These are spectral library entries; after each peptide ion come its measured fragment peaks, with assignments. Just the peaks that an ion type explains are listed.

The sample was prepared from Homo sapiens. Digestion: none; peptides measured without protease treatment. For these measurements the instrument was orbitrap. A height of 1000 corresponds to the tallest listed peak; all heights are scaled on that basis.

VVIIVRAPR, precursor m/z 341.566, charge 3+
MZ=72.082, intensity=379, annotation=imm. V
MZ=86.097, intensity=120, annotation=imm. L/I
MZ=171.150, intensity=184, annotation=a2
MZ=175.119, intensity=24, annotation=y1
MZ=185.165, intensity=35, annotation=int VI-CO
MZ=199.145, intensity=32, annotation=b2
MZ=199.180, intensity=49, annotation=int II-CO
MZ=213.160, intensity=21, annotation=int VI
MZ=227.176, intensity=21, annotation=int II
MZ=299.693, intensity=16, annotation=y5++
MZ=343.208, intensity=17, annotation=y3
MZ=404.265, intensity=10, annotation=y7-NH3++
MZ=482.286, intensity=23, annotation=y4-NH3
MZ=581.351, intensity=100, annotation=y5-NH3
MZ=694.438, intensity=79, annotation=y6-NH3
MZ=711.462, intensity=122, annotation=y6
MZ=824.548, intensity=1000, annotation=y7
MZ=923.618, intensity=567, annotation=y8
Estimated confidence: 0.99